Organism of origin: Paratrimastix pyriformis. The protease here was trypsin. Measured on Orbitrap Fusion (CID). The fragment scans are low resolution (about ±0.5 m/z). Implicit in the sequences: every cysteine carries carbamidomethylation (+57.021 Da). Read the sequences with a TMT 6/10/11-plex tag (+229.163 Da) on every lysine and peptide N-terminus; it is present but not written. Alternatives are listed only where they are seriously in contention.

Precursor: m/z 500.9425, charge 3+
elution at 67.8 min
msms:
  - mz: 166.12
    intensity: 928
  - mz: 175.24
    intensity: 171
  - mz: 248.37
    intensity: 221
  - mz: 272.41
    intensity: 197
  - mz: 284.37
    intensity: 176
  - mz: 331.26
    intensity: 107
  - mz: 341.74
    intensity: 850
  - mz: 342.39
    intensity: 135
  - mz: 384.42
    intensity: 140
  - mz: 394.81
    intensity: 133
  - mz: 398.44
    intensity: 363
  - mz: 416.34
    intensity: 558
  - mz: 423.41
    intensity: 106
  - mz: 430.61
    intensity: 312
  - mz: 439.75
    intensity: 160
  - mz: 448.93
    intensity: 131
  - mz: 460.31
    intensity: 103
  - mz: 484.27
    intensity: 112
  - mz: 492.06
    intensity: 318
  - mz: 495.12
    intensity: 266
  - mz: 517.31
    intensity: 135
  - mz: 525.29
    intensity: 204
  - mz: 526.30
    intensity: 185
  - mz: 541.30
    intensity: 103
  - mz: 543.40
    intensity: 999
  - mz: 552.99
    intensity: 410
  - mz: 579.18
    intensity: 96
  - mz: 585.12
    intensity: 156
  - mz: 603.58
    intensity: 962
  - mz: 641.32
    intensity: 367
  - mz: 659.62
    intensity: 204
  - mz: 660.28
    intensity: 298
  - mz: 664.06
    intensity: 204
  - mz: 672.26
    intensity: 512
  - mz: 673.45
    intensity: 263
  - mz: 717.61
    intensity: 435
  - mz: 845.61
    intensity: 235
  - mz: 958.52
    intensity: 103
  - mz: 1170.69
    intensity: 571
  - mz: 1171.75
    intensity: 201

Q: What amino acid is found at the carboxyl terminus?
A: R, that is, arginine.

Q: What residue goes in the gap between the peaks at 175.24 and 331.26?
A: The gap is 156.02, which matches arginine (R), residue mass 156.10.

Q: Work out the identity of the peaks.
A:
y1	175.24
y2	331.26
y2++	166.12
y4	543.40
y4++	272.41
y7++	430.61
b2	416.34
b4	641.32
b5++	394.81
b6	845.61
b6++	423.41
b7	958.52
b9	1170.69
b10++	664.06
y4-H2O	525.29
b9 isotope	1171.75

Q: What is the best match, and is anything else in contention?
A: GEPQFGLPDRR
Estimated confidence: 0.99
Alternatives: nothing close

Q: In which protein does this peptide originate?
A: Transmembrane protein (PAPYR_2626, A0ABQ8US48), residues 307 to 317.

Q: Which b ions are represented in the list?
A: b2, b4, b5, b6, b7, b9 and b10.